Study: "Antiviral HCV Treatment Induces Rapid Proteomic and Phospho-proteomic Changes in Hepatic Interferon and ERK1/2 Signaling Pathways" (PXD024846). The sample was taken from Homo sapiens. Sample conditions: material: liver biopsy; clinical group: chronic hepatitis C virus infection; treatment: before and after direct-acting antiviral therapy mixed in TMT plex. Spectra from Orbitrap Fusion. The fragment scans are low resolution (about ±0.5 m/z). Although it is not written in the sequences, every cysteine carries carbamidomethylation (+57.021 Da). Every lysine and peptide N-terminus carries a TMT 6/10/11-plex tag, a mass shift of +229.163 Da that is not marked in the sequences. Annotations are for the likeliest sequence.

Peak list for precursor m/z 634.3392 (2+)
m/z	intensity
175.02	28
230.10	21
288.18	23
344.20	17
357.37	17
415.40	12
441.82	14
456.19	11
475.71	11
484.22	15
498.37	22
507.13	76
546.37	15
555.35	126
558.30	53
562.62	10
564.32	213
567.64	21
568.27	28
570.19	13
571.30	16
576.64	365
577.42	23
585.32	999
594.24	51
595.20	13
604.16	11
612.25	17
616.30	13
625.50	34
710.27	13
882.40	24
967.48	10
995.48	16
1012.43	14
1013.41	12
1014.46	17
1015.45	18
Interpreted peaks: 175.02 (y1), 288.18 (y2), 558.30 (b3), 456.19 (y4-H3PO4), 882.40 (b6-H3PO4), 995.48 (b7-H3PO4), 498.37 (b7-H3PO4²⁺), 585.32 (precursor-H3PO4²⁺), 625.50 (precursor-H2O²⁺)
Proposed peptides:
#1 NVDRVS[Phospho]IR	very high, 99%
Mods: phosphorylation on S6; Elemental formula: C47[13C]4H92N16[15N]O18P; Monoisotopic mass: 1266.6648 Da; Precursor error: -0.8 ppm; Intensity explained: 50%; Cleavages seen: 3 of 7; Protein match: Polymeric immunoglobulin receptor (PIGR, P01833); Neutral mass: 1266.664 Da